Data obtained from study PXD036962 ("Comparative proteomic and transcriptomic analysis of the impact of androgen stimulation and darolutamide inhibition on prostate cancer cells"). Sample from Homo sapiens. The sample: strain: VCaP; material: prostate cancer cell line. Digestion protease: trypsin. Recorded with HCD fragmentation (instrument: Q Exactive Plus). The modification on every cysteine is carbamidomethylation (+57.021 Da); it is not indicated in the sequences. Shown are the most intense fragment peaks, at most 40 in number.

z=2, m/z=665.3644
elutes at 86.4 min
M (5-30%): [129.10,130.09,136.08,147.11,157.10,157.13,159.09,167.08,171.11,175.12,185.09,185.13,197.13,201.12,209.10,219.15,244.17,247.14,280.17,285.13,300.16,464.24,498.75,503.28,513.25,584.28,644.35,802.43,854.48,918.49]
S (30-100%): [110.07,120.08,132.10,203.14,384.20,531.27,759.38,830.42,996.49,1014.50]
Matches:
#1 FVHFIDAPSLAL | very high
Modifications: none; Precursor error: +1.0 ppm; Intensity explained: 76%; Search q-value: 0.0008; Taxon: Homo sapiens; Observed mass: 1328.714 Da; Order not fixed by the main ion series: F1-V2
Fragment ions: 132.10 is y(1), 203.14 is y(2), 247.14 is b(2), 384.20 is b(3), 531.27 is b(4), 644.35 is b(5), 759.38 is b(6), 830.42 is b(7), 464.24 is b(8)²⁺, 1014.50 is b(9), 185.13 is y(2)-H2O, 996.49 is b(9)-H2O, 498.75 is b(9)-H2O²⁺, 219.15 is a(2), 503.28 is a(4), 157.10 is internal PS-CO, 167.08 is internal PS-H2O, 185.09 is internal PS, 201.12 is internal SL, 285.13 is internal HF, 300.16 is internal IDA, 513.25 is internal HFID, 110.07 is Imm-H, 120.08 is Imm-F